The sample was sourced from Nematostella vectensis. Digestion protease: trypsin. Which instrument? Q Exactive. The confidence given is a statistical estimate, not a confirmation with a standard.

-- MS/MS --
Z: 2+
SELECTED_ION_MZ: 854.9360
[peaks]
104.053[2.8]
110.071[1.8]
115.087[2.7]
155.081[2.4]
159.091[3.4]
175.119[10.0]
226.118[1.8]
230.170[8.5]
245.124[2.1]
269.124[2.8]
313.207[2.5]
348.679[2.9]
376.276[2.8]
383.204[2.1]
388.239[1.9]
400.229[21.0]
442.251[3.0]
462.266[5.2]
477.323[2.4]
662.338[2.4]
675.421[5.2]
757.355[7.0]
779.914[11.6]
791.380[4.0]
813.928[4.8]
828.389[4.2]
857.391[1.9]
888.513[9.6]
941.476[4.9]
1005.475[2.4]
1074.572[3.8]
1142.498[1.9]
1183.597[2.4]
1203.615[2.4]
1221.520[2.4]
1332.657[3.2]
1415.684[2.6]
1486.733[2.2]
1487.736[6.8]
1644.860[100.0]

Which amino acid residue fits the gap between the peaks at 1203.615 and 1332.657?
They sit 129.042 apart, and that matches glutamate (E) (residue mass 129.043).

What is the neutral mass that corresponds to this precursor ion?
1707.857 Da, i.e. (m/z − 1.00728) × 2.

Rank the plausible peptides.
[TMT6plex]-M[Oxidation]EEADALIESLSR (high)

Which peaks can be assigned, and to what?
y1+ (175.12), y4+ (462.27), y8+ (888.51), y10+ (1074.57), y11+ (1203.62), y12+ (1332.66), b7+ (1005.48), y2-NH3+ (245.12), b2-CH4SO+ (442.25), b5-CH4SO+ (757.36), b6-CH4SO+ (828.39), b7-CH4SO+ (941.48), b9-CH4SO+ (1183.60), imm(M) (104.05), intact tag (230.17)

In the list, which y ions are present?
y1, y4, y8, y10, y11 and y12.

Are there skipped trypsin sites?
None present.

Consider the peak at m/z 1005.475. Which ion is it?
The peak at m/z 1005.475 is assigned to b7+, which represents the first 7 residues (MEEADAL), charge 1+.

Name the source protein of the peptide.
26S proteasome non-ATPase regulatory subunit 1 (NEMVEDRAFT_v1g76571, A7TCD5), residues 6 to 18.